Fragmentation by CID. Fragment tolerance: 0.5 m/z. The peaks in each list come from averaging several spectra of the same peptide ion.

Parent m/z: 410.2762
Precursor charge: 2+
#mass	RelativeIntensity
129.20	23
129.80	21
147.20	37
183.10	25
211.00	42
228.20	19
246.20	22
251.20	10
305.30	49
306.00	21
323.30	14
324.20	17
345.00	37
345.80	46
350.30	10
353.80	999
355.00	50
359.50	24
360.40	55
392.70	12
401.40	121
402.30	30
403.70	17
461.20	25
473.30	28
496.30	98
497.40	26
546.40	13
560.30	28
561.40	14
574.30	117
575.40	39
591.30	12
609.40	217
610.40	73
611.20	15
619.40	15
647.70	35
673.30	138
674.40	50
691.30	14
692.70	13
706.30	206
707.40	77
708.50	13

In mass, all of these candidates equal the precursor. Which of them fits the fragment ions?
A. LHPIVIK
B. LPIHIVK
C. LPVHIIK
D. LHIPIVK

Candidate B: LPIHIVK. Matched ions (b and y): 8 for A, 13 for B, 8 for C and 10 for D.

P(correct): 99%
Peaks accounted for:
m/z 147.20: y(1)
m/z 183.10: a(2)
m/z 211.00: b(2)
m/z 246.20: y(2)
m/z 305.30: y(5) 2+
m/z 306.00: b(3)-H2O
m/z 353.80: y(6) 2+
m/z 401.40: precursor-H2O 2+
m/z 461.20: b(4)
m/z 496.30: y(4)
m/z 497.40: y(4) isotope
m/z 574.30: b(5)
m/z 575.40: b(5) isotope
m/z 609.40: y(5)
m/z 610.40: y(5) isotope
m/z 673.30: b(6)
m/z 674.40: b(6) isotope
m/z 706.30: y(6)
m/z 707.40: y(6) isotope